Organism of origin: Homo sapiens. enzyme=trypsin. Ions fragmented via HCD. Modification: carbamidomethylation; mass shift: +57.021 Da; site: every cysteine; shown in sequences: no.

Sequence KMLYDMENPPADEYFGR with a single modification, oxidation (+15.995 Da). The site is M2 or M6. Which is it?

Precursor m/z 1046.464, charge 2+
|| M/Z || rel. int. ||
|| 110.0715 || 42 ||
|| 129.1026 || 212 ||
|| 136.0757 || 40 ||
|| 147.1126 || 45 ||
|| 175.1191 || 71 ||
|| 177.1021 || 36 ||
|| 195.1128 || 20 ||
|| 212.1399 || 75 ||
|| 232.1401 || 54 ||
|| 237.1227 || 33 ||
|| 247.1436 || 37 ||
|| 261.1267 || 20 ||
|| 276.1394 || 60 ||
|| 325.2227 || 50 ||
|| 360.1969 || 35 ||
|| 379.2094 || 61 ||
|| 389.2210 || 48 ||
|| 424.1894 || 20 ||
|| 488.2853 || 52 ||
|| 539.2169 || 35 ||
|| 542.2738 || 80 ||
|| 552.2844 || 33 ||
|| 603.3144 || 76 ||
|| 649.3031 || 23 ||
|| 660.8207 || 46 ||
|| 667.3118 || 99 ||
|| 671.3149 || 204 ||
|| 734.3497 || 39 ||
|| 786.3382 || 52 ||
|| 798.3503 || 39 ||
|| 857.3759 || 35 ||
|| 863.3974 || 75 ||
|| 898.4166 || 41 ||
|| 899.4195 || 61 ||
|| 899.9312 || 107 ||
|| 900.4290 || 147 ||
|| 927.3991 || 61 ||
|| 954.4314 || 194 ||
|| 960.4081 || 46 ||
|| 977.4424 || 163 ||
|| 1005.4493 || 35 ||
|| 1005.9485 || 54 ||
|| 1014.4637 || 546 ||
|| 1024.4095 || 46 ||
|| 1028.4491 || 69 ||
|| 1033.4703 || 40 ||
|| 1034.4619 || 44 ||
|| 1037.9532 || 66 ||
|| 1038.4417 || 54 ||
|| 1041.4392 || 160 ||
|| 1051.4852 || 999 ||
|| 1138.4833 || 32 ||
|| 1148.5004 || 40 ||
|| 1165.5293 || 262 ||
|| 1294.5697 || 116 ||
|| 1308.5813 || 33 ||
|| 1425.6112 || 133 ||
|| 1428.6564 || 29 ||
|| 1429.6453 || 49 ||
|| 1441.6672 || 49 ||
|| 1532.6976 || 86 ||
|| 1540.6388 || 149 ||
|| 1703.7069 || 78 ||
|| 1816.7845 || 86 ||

Position of the modification: M2. Written out: KM(+15.99)LYDMENPPADEYFGR. The ion evidence from b_5 at 667.3118, y_12 at 1425.6112 and y_13 at 1540.6388 matches a modified M2 and not a modification on M6.

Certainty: very strong, 99%
Interpreted peaks: imm. Y (136.0757), y_1 (175.1191), int(PP) (195.1128), b_2-CH4SO (212.1399), y_2 (232.1401), int(M(+15.99)L) (261.1267), b_2 (276.1394), b_3-CH4SO (325.2227), y_3 (379.2094), b_3 (389.2210), int(M(+15.99)LY) (424.1894), b_4-CH4SO (488.2853), int(M(+15.99)LYD) (539.2169), y_4 (542.2738), b_4 (552.2844), b_5-CH4SO (603.3144), b_5-H2O (649.3031), b_5 (667.3118), y_5 (671.3149), b_6-CH4SO (734.3497), y_6 (786.3382), b_6 (798.3503), y_7 (857.3759), b_7-CH4SO (863.3974), b_7 (927.3991), y_8 (954.4314), b_8-CH4SO (977.4424), precursor-CH4SO 2+ (1014.4637), b_8-NH3 (1024.4095), y_9-H2O (1033.4703), y_9-NH3 (1034.4619), precursor-NH3 2+ (1037.9532), b_8 (1041.4392), y_9 (1051.4852), b_9 (1138.4833), y_10-NH3 (1148.5004), y_10 (1165.5293), y_11 (1294.5697), y_12 (1425.6112), y_13 (1540.6388), y_14 (1703.7069), y_15 (1816.7845)